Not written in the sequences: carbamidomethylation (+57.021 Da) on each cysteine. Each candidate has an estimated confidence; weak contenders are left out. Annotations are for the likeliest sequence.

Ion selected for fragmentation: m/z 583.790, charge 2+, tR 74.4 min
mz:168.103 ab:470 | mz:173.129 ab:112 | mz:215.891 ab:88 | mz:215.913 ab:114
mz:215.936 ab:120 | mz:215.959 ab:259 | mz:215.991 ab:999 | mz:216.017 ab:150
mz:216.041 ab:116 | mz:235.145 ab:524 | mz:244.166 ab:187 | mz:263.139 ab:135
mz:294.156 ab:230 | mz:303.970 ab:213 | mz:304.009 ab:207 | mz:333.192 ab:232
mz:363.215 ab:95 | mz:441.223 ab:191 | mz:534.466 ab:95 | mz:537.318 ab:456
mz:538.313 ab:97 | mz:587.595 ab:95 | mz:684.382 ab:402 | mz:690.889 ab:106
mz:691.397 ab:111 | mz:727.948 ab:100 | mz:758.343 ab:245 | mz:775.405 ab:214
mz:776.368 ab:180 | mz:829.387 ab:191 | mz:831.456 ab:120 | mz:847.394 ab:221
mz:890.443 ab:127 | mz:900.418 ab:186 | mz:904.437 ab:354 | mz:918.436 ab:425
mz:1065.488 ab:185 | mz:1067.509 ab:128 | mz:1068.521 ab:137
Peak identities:
y2 +WK 333.192
y6 775.405
y7 +E 904.437
y8 +Y 1067.509
b2 +VY 263.139
a2 235.145
y8 13C 1068.521
Plausible peptides:
- VYEDVLDWK (99%)
PTMs: none
Formula: C55H79N11O17
Calculated monoisotopic mass: 1165.5655 Da
Matched intensity: 20%
Measured neutral mass: 1165.565 Da
Order not fixed by the main ion series: D4-D7, W8-K9

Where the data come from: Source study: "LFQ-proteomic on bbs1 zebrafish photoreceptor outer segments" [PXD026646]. Sampled organism(s): Danio rerio. Sample details: material: photoreceptor outer segments (retina); genotype: bbs1 knockout; time: adult, 5 months; extract: sucrose gradient enriched outer segments. The proteins had been digested by trypsin. Spectra were acquired by HCD fragmentation; the instrument was Q Exactive HF.